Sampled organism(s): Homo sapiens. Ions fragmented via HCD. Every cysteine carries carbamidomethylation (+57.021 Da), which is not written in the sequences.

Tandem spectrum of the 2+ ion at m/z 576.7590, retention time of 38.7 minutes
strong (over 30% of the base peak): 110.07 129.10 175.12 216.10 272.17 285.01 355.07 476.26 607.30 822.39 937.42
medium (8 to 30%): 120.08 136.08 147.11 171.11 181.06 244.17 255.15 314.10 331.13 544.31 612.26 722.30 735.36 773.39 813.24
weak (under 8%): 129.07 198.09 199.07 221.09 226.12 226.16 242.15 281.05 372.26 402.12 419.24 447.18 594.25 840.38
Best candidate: SQDSQMGFPR (very strong)
Modifications: none
Calculated monoisotopic mass: 1151.5030 Da
Share of listed intensity explained: 54%
Bonds covered: 8 of 9
From protein: Coiled-coil domain-containing protein 120 (CCDC120, Q96HB5)
Neutral mass: 1151.503 Da
Order not shown by the fragments: S1-Q2
Labelled peaks: y8 at 937.42 | b2 at 216.10 | y7 at 822.39 | y2 at 272.17 | y1 at 175.12 | y4 at 476.26 | y5 at 607.30 | y2-NH3 at 255.15 | y6 at 735.36 | imm(F) at 120.08 | b3 at 331.13 | b3-NH3 at 314.10 | b2-NH3 at 199.07 | b2-H2O at 198.09 | y3 at 419.24